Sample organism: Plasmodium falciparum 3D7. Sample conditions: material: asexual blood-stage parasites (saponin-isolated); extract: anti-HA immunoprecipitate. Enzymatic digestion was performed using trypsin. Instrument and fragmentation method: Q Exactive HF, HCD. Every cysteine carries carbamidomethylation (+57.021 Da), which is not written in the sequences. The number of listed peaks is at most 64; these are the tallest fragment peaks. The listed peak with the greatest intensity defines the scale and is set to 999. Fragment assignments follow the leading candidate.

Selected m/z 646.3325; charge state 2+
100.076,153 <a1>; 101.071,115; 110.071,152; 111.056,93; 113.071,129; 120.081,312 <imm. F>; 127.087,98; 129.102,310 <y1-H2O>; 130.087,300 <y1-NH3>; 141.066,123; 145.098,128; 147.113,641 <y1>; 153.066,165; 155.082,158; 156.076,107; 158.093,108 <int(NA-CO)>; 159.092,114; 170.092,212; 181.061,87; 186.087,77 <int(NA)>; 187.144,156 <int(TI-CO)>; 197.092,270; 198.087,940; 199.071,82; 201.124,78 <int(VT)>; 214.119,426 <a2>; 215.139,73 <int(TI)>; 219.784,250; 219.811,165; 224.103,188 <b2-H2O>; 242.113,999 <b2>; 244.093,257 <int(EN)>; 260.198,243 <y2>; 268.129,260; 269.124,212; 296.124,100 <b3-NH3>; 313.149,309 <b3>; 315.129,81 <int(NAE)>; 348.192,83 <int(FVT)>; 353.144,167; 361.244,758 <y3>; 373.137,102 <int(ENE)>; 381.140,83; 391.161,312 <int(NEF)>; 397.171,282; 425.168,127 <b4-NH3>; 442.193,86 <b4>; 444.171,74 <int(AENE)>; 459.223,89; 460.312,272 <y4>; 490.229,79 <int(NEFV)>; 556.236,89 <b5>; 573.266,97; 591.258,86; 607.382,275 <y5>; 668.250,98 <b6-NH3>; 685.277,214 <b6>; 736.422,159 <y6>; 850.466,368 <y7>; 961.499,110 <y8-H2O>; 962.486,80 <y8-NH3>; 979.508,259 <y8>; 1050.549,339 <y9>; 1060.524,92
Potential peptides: {"[Delta:H(2)C(2)]-TNAENEFVTIK": "90%"}
Monoisotopic mass: 1290.6456 Da | Bonds covered: 9 of 10 | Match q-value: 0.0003 | From protein: Keratin, type II cytoskeletal 1 (KRT1, P04264) | Protein positions: 278-288 | Neutral mass: 1290.650 Da